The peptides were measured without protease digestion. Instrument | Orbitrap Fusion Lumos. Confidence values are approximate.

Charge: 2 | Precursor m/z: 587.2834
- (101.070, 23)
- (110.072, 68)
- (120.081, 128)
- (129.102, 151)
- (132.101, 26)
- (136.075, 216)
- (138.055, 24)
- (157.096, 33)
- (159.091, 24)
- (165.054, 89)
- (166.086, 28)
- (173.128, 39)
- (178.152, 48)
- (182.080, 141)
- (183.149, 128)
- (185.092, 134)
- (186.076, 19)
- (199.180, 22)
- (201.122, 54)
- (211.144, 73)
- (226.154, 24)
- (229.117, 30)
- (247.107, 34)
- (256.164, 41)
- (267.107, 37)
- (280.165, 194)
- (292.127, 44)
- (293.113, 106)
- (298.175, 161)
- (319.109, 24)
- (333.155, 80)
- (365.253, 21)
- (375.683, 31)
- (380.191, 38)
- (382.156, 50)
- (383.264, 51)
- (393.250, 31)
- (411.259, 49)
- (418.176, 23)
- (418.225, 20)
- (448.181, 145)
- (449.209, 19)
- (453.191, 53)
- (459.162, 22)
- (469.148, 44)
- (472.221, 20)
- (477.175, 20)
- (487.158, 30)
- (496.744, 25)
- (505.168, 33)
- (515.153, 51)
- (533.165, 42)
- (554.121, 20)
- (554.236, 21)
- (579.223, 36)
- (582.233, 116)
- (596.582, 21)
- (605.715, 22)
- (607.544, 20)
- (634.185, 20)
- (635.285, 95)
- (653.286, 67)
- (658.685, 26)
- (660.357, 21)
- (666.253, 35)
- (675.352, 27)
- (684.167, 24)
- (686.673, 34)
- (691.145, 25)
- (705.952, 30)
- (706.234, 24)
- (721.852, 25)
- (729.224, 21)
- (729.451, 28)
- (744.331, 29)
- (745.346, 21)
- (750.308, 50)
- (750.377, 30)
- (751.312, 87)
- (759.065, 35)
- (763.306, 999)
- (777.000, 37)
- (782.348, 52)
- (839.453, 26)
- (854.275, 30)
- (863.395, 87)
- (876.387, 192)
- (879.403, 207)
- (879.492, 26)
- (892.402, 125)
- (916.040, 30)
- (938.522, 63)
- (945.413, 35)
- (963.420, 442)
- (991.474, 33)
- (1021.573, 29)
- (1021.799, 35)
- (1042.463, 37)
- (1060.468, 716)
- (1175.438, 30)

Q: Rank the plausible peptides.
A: LPSLPSMHEY
Match probability: 99%
Also possible: none found

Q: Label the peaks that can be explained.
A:
mz,ion
110.072,imm(H)
136.075,imm(Y)
157.096,PS-CO internal
173.128,SL-CO internal
182.080,y1
183.149,a2
185.092,PS internal
201.122,SL internal
211.144,b2
267.107,HE internal
280.165,b3-H2O
293.113,y2-H2O
298.175,b3
382.156,y6++
383.264,a4
393.250,b4-H2O
411.259,b4
448.181,y3
453.191,PSMH internal
496.744,b9++
579.223,y4
582.233,PSMHE internal
666.253,y5
763.306,y6
876.387,y7
945.413,y8-H2O
963.420,y8
1042.463,y9-H2O
1060.468,y9

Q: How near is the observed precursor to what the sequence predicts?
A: Calculation gives m/z 587.2841, hence an error of -1.1 ppm.